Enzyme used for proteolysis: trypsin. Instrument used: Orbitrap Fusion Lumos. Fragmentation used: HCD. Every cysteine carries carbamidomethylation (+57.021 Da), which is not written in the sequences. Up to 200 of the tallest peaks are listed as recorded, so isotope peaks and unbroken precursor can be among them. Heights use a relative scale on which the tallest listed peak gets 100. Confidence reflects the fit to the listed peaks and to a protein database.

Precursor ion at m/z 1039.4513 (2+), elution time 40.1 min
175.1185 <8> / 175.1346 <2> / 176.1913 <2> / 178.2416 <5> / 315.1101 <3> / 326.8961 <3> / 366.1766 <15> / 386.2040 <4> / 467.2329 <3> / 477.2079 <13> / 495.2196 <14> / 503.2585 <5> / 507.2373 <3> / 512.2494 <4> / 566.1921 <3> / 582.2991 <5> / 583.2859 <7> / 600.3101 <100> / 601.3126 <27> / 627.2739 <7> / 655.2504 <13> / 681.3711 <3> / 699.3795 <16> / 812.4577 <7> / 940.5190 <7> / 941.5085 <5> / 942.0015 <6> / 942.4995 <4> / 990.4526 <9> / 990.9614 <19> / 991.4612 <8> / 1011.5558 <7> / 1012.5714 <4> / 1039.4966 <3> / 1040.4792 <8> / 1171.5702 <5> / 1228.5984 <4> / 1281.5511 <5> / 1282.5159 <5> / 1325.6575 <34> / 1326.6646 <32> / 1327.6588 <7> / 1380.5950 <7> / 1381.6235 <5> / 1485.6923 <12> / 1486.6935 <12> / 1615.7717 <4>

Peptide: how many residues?
The peptide is 19 residues long.

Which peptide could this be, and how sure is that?
(-17.03)-QGS(+79.97)KECPGCAQLVPGPSSR
Confidence in the match: almost certain
Other candidates: none close

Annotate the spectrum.
y1 = 175.1185; CPG internal = 315.1101; b4-98 = 366.1766; b5-98 = 495.2196; y5 = 503.2585; y6-18 = 582.2991; y6-17 = 583.2859; y6 = 600.3101; y6 isotope = 601.3126; b6-98 = 655.2504; y7-18 = 681.3711; y7 = 699.3795; y8 = 812.4577; y9 = 940.5190; prec-98^2 = 990.4526; prec-98^2 isotope = 990.9614; prec-98^2 2nd isotope = 991.4612; y10 = 1011.5558; y11 = 1171.5702; y12 = 1228.5984; b12-98 = 1281.5511; y13 = 1325.6575; y13 isotope = 1326.6646; y13 2nd isotope = 1327.6588; b13-98 = 1380.5950; y14 = 1485.6923; y14 isotope = 1486.6935

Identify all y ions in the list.
y1, y5, y6, y7, y8, y9, y10, y11, y12, y13 and y14.

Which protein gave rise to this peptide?
NMDA receptor synaptonuclear signaling and neuronal migration factor (Nsmf, Q99NF2), residues 164 to 182.

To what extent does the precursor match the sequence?
Referenced to the computed m/z of 1039.4452, the error is +5.9 ppm.